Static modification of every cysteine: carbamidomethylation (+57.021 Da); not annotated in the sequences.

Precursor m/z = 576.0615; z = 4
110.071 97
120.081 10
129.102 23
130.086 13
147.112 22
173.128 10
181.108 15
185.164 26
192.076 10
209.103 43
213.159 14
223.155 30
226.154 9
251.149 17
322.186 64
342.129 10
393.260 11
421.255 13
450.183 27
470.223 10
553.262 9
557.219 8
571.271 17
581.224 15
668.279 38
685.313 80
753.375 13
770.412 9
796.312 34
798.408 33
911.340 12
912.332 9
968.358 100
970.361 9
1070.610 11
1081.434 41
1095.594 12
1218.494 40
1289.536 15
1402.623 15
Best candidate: LTHINNEASIIVQQHIDSIR
Reliability: 0.60
Also possible: other, probability 0.40
Measured neutral mass: 2300.217 Da
Peak labels:
110.071: imm(H)
1095.594: y9

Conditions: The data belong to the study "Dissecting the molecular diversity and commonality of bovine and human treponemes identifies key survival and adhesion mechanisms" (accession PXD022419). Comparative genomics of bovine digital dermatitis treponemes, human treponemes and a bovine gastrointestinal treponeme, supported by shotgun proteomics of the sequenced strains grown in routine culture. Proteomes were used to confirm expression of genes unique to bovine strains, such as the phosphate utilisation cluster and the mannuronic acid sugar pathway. Sample conditions: material: cell pellet. Digestion: trypsin. Measured on Q Exactive.